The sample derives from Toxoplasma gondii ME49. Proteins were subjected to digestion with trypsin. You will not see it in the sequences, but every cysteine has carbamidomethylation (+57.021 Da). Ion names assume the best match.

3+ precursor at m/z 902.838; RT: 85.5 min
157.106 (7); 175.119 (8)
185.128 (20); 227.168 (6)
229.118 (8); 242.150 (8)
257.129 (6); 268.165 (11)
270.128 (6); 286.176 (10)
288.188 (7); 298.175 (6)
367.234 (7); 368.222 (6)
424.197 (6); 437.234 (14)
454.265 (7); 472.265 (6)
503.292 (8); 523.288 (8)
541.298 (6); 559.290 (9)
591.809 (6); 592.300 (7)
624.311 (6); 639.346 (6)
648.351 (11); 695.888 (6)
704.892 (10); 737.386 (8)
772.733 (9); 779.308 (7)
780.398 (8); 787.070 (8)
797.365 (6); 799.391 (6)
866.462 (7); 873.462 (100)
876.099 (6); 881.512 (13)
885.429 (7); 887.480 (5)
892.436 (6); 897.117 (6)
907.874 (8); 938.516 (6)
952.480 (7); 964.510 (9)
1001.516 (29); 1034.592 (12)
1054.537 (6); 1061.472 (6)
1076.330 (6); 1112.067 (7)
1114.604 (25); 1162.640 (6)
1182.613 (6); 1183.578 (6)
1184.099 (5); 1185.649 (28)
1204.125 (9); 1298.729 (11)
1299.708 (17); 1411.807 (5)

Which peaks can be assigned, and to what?
175.119: y1 +R
503.292: y4 +SQL
873.462: y7 +PCL
437.234: y7++
1001.516: y8 +Q
1114.604: y9 +I
1185.649: y10 +A
1298.729: y11 +L
1411.807: y12 +L
185.128: b2 +AL
286.176: b3 +T
1182.613: b12
268.165: b3-H2O
367.234: b4-H2O
454.265: b5-H2O
541.298: b6-H2O
242.150: internal-QL
624.311: internal-PAAQQQ

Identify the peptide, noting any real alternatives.
ALTVSSPAAQQQLLLAIQPCLSQLR 99%